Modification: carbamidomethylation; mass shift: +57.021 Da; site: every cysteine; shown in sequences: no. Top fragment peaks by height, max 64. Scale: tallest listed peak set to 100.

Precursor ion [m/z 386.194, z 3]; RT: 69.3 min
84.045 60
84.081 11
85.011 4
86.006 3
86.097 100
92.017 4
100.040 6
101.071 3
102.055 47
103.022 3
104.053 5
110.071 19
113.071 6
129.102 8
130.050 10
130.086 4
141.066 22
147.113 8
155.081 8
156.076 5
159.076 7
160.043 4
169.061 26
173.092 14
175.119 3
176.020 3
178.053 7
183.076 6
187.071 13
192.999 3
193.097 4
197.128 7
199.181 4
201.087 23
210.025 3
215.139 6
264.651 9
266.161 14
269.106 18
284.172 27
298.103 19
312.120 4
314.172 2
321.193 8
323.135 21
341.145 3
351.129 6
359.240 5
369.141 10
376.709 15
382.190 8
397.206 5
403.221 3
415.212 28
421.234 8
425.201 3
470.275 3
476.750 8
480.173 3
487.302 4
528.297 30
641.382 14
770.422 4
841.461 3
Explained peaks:
147.113,y1+
284.172,y2+
415.212,y3+
528.297,y4+
264.651,y4++
641.382,y5+
321.193,y5++
770.422,y6+
841.461,y7+
421.234,y7++
187.071,b2+
129.102,y1-H2O+
130.086,y1-NH3+
266.161,y2-H2O+
376.709,y6-H2O++
476.750,y8-H2O++
169.061,b2-H2O+
298.103,b3-H2O+
369.141,b4-H2O+
102.055,a1+
159.076,a2+
173.092,internal EA-CO
183.076,internal EA-H2O
201.087,internal EA
269.106,internal MH
314.172,internal AEI
382.190,internal LMH
84.045,E-H2O immonium
84.081,K-NH3 immonium
86.097,L/I immonium
104.053,M immonium
110.071,H immonium
Top candidate: EGEAEILMHK [confident]
Modified residues: none; Bond coverage: 8 of 9; Neutral mass: 1155.560 Da; Order not shown by the fragments: E1-G2

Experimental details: Proteins were digested with trypsin. The instrument used was Q Exactive.